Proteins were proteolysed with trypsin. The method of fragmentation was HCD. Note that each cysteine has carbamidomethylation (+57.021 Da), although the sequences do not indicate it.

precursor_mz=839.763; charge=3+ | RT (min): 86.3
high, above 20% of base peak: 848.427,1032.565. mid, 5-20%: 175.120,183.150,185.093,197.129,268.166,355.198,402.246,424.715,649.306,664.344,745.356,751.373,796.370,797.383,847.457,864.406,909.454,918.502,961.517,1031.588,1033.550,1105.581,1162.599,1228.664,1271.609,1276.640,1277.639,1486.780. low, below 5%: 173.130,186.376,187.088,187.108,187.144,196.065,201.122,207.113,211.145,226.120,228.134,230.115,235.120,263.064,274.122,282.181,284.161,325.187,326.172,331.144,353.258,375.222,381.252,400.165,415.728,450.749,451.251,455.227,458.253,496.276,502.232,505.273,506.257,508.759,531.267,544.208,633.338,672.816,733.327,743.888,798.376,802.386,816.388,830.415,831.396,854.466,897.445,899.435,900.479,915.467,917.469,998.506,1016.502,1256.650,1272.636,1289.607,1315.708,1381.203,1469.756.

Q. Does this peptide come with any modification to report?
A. Negative.

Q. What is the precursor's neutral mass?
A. (m/z − 1.00728) × 3 = 2516.267 Da.

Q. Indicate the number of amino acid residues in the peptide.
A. 23 residues long.

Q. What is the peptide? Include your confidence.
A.
1. VSLCGLDGLTWSPVAIPSFDNIR | very likely, 90%

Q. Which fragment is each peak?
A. 173.130 = internal SL-28; 175.120 = y1; 183.150 = internal IP-28; 185.093 = internal SP; 187.108 = b2; 197.129 = internal PV; 201.122 = internal SL; 211.145 = internal IP; 228.134 = internal NI; 268.166 = internal PVA; 274.122 = internal LC; 282.181 = b3-18; 284.161 = internal SPV; 331.144 = internal LCG; 355.198 = internal SPVA; 381.252 = internal PVAI; 402.246 = y3; 424.715 = y7^2+; 664.344 = y5; 745.356 = b7; 751.373 = y6; 802.386 = b8; 830.415 = y7-18; 831.396 = y7-17; 848.427 = y7; 897.445 = b9-18; 915.467 = b9; 961.517 = y8; 998.506 = b10-18; 1016.502 = b10; 1032.565 = y9; 1228.664 = y11; 1271.609 = b12-18; 1289.607 = b12; 1315.708 = y12

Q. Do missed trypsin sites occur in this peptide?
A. Zero.

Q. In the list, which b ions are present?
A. b2, b7, b8, b9, b10 and b12.

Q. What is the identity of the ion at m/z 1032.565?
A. For m/z 1032.565, the assignment is y9: the last 9 residues (AIPSFDNIR), charge 1+.